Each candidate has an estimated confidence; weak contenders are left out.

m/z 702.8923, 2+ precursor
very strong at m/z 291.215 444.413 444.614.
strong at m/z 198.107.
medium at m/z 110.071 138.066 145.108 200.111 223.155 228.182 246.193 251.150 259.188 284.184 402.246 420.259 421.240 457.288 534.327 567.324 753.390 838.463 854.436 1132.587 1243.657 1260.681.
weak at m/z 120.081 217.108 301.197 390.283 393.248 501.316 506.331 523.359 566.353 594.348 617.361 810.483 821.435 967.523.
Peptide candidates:
#1 [iTRAQ4plex]-RHLTGEFEK[iTRAQ4plex]: 0.99
Mods: an iTRAQ 4-plex tag on the N-terminus and an iTRAQ 4-plex tag on K9; Precursor mass error: -4.6 ppm; Matched intensity: 35%; Backbone bonds with an ion: 6 of 8; Source protein: GTP-binding nuclear protein Ran (RAN, P62826); Species: Homo sapiens; Precursor neutral mass: 1403.770 Da; Residues whose order the peaks leave open: R1-H2, G5-E6
Peak assignments:
110.071	immonium H
120.081	immonium F
145.108	tag ion
291.215	y1
402.246	y2-H2O
420.259	y2
421.240	b2-NH3
523.359	a3
534.327	b3-NH3
567.324	y3
753.390	y5
821.435	b6-NH3
838.463	b6
854.436	y6
967.523	y7

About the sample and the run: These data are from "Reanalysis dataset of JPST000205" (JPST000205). Biological source: Homo sapiens. Sample conditions: strain: HCT116; material: cells; health: colorectal cancer; itraq mix: metastatic clone (116, 117) vs non-metastatic parent clone (114, 115). Enzyme used for proteolysis: trypsin. The data come from LTQ Orbitrap Velos.